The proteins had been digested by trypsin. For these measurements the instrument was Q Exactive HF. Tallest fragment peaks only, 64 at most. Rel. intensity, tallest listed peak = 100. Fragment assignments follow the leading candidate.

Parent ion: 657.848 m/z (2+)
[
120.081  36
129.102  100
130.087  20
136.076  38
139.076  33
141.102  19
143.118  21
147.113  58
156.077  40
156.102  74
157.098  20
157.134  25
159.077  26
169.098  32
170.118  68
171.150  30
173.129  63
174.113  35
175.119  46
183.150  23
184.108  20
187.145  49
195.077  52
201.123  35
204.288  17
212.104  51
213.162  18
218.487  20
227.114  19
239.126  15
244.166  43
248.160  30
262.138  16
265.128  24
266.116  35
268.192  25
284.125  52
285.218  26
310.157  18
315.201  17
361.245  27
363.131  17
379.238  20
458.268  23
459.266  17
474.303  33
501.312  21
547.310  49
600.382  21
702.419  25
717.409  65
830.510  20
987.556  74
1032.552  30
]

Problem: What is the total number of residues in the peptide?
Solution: Its length is 13 residues.

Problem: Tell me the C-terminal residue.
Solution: That is lysine (K).

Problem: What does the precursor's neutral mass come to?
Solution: 1313.681 Da, which is the difference m/z − 1.00728 multiplied by 2.

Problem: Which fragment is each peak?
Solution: 129.102 y1-H2O | 130.087 y1-NH3 | 147.113 y1 | 184.108 a2 | 195.077 b2-NH3 | 212.104 b2 | 248.160 y2 | 265.128 b3-H2O | 266.116 b3-NH3 | 284.125 int PAD | 361.245 y3 | 459.266 y9^2 | 547.310 y5 | 717.409 y7 | 830.510 y8 | 1032.552 y10

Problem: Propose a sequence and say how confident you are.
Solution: {"NPADSLGLGELTK": 0.99}